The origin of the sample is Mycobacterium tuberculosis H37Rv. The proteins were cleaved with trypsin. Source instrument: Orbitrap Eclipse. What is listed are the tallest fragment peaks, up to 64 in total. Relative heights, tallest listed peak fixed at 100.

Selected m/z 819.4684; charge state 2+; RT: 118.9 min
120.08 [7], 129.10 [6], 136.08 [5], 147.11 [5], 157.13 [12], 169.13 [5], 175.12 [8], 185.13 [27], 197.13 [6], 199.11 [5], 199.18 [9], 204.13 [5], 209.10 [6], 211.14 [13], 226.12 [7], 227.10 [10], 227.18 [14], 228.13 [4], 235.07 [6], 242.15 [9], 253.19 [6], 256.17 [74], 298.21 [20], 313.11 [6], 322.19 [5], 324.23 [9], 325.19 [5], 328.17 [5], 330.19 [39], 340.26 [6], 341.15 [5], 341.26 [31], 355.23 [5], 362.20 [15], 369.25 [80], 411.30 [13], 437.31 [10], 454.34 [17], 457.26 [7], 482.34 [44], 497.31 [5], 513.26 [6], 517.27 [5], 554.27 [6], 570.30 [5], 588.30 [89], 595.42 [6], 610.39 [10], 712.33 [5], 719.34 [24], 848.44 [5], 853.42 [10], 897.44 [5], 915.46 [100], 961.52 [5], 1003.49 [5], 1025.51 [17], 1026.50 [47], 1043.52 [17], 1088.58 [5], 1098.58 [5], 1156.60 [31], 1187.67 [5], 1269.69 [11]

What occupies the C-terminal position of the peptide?
K (lysine).

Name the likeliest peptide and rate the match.
IAALLIQPVMPESAGK
Chance of being right: 99%
Other candidates: -

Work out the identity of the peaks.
{"129.10": "y1-H2O", "147.11": "y1", "157.13": "a2", "169.13": "internal PV-CO", "185.13": "b2", "197.13": "internal PV", "199.11": "internal PE-CO", "199.18": "internal LL-CO", "204.13": "y2", "226.12": "internal QP", "227.10": "internal PE", "227.18": "internal LL", "242.15": "internal IQ", "256.17": "b3", "298.21": "internal ALL", "325.19": "internal QPV", "328.17": "internal PVM", "340.26": "internal LLI", "341.26": "a4", "355.23": "internal LIQ", "362.20": "y4", "369.25": "b4", "411.30": "internal ALLI", "454.34": "a5", "482.34": "b5", "513.26": "y10-H2O 2+", "554.27": "internal PVMPE", "588.30": "y6", "595.42": "b6", "719.34": "y7", "915.46": "y9", "1025.51": "y10-H2O", "1026.50": "y10-NH3", "1043.52": "y10", "1156.60": "y11", "1269.69": "y12"}